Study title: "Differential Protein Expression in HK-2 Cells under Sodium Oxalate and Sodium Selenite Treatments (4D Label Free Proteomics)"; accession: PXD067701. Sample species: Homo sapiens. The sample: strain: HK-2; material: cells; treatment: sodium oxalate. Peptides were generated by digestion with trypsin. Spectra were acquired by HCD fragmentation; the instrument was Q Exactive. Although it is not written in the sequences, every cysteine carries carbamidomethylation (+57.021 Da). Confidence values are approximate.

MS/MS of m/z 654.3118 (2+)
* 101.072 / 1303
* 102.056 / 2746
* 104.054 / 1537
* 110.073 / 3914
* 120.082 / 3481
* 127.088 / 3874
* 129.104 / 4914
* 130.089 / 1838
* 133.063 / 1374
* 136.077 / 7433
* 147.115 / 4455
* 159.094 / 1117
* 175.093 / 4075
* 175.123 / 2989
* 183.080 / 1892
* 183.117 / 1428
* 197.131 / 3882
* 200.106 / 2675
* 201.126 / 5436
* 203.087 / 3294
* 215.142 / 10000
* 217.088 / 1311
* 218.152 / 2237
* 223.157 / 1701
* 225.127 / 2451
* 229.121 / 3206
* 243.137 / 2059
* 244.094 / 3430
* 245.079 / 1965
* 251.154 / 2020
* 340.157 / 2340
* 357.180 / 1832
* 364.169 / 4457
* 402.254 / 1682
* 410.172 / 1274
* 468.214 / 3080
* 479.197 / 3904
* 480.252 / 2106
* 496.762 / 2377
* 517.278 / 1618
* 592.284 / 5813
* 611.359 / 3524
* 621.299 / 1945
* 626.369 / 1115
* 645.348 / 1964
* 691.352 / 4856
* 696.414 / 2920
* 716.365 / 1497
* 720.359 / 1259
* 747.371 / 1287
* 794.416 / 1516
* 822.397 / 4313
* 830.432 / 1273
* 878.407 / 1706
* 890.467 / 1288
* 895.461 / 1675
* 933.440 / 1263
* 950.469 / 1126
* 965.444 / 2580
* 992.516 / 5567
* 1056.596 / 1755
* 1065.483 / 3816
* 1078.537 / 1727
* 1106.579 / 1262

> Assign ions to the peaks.
147.115 (y1) | 364.169 (y3) | 479.197 (y4) | 592.284 (y5) | 691.352 (y6) | 822.397 (y7) | 1065.483 (y9) | 243.137 (b2) | 129.104 (y1-H2O) | 130.089 (y1-NH3) | 225.127 (b2-H2O) | 340.157 (b3-H2O) | 468.214 (b4-H2O) | 102.056 (a1) | 215.142 (a2) | 357.180 (internal-IDQ) | 101.072 (imm Q) | 104.054 (imm M)

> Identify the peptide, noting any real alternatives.
EIDQMVIDGCK
Est. probability: 99%
Could also be: n/a